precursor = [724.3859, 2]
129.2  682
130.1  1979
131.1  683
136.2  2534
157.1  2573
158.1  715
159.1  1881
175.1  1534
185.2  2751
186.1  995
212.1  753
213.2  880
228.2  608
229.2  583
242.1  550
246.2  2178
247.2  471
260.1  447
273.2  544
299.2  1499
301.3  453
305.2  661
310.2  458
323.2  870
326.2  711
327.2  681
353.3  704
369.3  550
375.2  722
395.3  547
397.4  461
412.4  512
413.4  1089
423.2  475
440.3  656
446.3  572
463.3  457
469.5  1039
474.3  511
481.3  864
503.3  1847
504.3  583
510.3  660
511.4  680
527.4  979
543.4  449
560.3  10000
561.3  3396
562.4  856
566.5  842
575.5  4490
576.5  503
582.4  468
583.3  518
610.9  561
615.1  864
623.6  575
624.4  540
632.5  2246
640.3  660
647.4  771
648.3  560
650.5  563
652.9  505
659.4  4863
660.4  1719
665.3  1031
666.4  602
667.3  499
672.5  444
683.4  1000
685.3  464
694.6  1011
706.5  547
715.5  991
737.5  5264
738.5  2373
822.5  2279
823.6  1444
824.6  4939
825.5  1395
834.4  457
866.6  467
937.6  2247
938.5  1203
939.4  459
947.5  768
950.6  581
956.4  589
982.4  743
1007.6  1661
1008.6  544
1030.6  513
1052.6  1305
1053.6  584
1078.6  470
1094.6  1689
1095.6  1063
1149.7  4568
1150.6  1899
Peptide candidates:
#1 AINPDLSPINTHR (confidence 0.99)
Mods: none | Elemental formula: C62H102N20O20 | Precursor error: -0.5 ppm | Share of listed intensity explained: 41% | Backbone bonds with an ion: 9 of 12 | Measured neutral mass: 1446.757 Da | Order taken from the database: A1-I2, P8-I9, T11-H12
Fragment annotation:
| m/z | ion |
|---|---|
| 175.1 | y1 |
| 413.4 | y3 |
| 527.4 | y4 |
| 737.5 | y6 |
| 369.3 | y6²⁺ |
| 824.6 | y7 |
| 937.6 | y8 |
| 469.5 | y8²⁺ |
| 1052.6 | y9 |
| 1149.7 | y10 |
| 575.5 | y10²⁺ |
| 632.5 | y11²⁺ |
| 185.2 | b2 |
| 299.2 | b3 |
| 511.4 | b5 |
| 624.4 | b6 |
| 395.3 | y3-H2O |
| 510.3 | y4-NH3 |
| 566.5 | y10-H2O²⁺ |
| 683.4 | a7 |
| 1007.6 | a10 |
| 157.1 | y1-H2O or a2 |
| 715.5 | precursor-H2O²⁺ |
| 738.5 | y6 M+1 |
| 825.5 | y7 M+1 |
| 938.5 | y8 M+1 |
| 1053.6 | y9 M+1 |
| 1150.6 | y10 M+1 |

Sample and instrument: Digestion: trypsin. Peptides were fragmented with HCD and the spectra were recorded on Orbitrap Fusion. Low-resolution MS/MS; allow 0.5 m/z on fragment masses.